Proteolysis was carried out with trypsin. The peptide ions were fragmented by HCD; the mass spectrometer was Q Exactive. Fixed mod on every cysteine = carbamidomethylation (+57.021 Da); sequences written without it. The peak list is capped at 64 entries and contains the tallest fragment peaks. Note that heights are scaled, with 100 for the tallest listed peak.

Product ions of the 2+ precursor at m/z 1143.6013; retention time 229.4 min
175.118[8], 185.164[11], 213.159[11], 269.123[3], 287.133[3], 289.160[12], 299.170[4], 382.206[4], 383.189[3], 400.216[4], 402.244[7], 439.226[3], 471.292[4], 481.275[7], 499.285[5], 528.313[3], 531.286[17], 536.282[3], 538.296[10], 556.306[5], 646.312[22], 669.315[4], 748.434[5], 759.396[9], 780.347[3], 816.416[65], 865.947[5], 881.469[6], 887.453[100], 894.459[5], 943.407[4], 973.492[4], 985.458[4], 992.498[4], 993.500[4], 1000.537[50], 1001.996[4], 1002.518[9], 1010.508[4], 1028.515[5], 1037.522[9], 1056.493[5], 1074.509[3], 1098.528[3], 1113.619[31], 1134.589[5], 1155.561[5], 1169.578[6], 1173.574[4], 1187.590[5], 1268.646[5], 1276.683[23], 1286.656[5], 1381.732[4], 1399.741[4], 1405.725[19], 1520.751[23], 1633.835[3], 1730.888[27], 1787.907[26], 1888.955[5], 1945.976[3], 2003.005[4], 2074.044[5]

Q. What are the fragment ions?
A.
  175.118 y1 +R
  289.160 y2 +N
  402.244 y3 +I
  531.286 y4 +E
  646.312 y5 +D
  759.396 y6 +L
  816.416 y7 +G
  887.453 y8 +A
  1000.537 y9 +I
  1113.619 y10 +L
  1276.683 y11 +Y
  1405.725 y12 +E
  1520.751 y13 +D
  1633.835 y14 +L
  1730.888 y15 +P
  865.947 y15++
  1787.907 y16 +G
  894.459 y16++
  1888.955 y17 +T
  1945.976 y18 +G
  973.492 y18++
  2003.005 y19 +G
  1001.996 y19++
  2074.044 y20 +A
  1037.522 y20++
  213.159 b2 +LV
  499.285 b6
  556.306 b7 +G
  881.469 b10 +PLD
  1010.508 b11 +E
  1173.574 b12 +Y
  1286.656 b13 +L
  1399.741 b14 +I
  1028.515 y20-H2O++
  481.275 b6-H2O
  538.296 b7-H2O
  748.434 b9-H2O
  992.498 b11-H2O
  1155.561 b12-H2O
  1268.646 b13-H2O
  1381.732 b14-H2O
  185.164 a2
  471.292 a6
  528.313 a7
  1134.589 precursor-H2O++
  287.133 int AGGT
  383.189 int GPLD
  993.500 b11-H2O M+1

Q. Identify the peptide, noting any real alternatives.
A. LVAGGTGPLDEYLIAGLDEINR
Estimated probability: 0.99
Next best: nothing close

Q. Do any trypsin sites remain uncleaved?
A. None.

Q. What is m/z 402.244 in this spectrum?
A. m/z 402.244 represents y3, namely the last 3 residues (INR), charge 1+.

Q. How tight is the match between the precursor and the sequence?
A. Calculated m/z 1143.6024 implies an error of -1.0 ppm.

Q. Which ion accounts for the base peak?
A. The peak at m/z 887.453 is y8: the last 8 residues (AGLDEINR), charge 1+.